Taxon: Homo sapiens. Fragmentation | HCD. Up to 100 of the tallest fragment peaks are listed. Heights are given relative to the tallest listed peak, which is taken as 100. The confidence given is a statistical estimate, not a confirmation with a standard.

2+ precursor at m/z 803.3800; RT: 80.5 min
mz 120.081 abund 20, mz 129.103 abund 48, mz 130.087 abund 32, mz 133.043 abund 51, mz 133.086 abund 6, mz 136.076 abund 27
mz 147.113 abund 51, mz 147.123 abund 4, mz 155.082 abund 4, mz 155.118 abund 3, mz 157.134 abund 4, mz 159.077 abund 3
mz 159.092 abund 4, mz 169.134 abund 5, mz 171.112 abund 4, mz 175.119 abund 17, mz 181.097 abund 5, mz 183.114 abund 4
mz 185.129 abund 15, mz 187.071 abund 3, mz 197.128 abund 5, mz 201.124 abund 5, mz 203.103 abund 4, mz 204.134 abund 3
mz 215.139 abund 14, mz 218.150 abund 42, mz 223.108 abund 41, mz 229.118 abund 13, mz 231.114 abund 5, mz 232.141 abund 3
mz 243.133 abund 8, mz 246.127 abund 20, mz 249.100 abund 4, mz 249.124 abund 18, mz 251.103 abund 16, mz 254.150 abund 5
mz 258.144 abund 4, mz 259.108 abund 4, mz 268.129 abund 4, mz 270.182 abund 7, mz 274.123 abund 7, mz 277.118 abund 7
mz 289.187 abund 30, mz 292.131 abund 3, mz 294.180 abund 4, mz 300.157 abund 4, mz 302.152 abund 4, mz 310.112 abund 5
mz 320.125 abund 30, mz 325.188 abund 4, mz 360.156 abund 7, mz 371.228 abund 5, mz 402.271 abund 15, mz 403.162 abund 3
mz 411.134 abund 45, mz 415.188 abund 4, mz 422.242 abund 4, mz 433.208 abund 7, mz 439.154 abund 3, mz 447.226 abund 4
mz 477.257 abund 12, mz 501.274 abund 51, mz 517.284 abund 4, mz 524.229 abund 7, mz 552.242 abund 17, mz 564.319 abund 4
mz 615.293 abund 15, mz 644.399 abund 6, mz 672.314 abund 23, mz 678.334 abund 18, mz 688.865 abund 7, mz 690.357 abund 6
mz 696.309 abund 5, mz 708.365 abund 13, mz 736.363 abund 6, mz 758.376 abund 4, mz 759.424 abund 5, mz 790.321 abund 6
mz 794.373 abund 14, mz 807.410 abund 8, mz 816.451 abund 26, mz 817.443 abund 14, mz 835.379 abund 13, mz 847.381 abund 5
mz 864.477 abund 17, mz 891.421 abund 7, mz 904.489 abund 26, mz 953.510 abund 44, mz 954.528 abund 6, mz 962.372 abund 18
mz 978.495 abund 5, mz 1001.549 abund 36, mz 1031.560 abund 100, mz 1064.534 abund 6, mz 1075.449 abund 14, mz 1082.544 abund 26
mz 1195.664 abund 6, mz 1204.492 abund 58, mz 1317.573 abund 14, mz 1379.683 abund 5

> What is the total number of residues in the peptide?
Number of residues: 14.

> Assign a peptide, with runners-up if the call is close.
SYC(+57.02)IEHGDLELAAK
Conf.: 99%

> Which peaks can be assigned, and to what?
y1-H2O (129.103), y1-NH3 (130.087), imm C(cam) (133.043), imm Y (136.076), y1 (147.113), internal-LA-CO (157.134), internal-LA (185.129), y2-NH3 (201.124), internal-IE-CO (215.139), y2 (218.150), a2 (223.108), internal-DL (229.118), internal-IE (243.133), internal-C(+57.02)I-CO (246.127), b2 (251.103), internal-C(+57.02)I (274.123), y3 (289.187), internal-HGD (310.112), y4 (402.271), internal-C(+57.02)IE (403.162), b3 (411.134), internal-EHGD (439.154), y9++ (477.257), y6 (644.399), y12++ (678.334), y7 (759.424), b6 (790.321), precursor-H2O++ (794.373), y8 (816.451), y9 (953.510), b8 (962.372), y10-H2O (1064.534), b9 (1075.449), y10 (1082.544), b10 (1204.492), b11 (1317.573)

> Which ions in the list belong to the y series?
y1, y2, y3, y4, y6, y7, y8, y9, y10 and y12.

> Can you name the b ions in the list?
b2, b3, b6, b8, b9, b10 and b11.

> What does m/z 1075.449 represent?
Identity of m/z 1075.449: b9 - the first 9 residues (SYCIEHGDL), charge 1+.

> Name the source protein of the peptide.
MICOS complex subunit MIC60 (IMMT, Q16891), residues 695 to 708.